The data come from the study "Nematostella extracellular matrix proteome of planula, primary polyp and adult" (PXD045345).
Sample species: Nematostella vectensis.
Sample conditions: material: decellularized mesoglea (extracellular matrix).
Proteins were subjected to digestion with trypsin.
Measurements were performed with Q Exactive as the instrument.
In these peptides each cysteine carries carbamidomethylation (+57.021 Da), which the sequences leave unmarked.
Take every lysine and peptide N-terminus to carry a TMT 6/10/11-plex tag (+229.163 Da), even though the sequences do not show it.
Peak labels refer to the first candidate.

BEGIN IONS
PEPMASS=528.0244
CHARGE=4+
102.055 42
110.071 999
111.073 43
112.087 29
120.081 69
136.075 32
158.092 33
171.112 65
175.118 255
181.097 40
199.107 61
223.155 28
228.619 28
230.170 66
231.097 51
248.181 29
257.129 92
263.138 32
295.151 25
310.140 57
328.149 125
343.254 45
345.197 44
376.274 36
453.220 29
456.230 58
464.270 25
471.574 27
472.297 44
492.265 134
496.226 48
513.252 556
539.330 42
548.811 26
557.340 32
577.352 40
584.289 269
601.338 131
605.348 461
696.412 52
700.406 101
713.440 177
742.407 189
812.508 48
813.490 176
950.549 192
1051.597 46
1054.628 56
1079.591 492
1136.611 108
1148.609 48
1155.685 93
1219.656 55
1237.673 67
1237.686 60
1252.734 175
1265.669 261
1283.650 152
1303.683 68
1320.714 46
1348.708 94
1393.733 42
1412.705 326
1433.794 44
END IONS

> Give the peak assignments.
* 175.118 = y1
* 456.230 = y4
* 228.619 = y4++
* 513.252 = y5
* 257.129 = y5++
* 584.289 = y6
* 343.254 = b1
* 472.297 = b2
* 601.338 = b3
* 700.406 = b4
* 813.490 = b5
* 950.549 = b6
* 1079.591 = b7
* 1265.669 = b8
* 1412.705 = b9
* 158.092 = y1-NH3
* 295.151 = y2-NH3
* 496.226 = y5-NH3
* 1348.708 = b9-CH4SO
* 1051.597 = a7
* 1237.673 = a8
* 102.055 = immonium E
* 110.071 = immonium H
* 112.087 = immonium R-NH3
* 230.170 = tag ion
* 111.073 = immonium H isotope

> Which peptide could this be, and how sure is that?
- LEEVLHEWM(ox)LAGGSHR 99%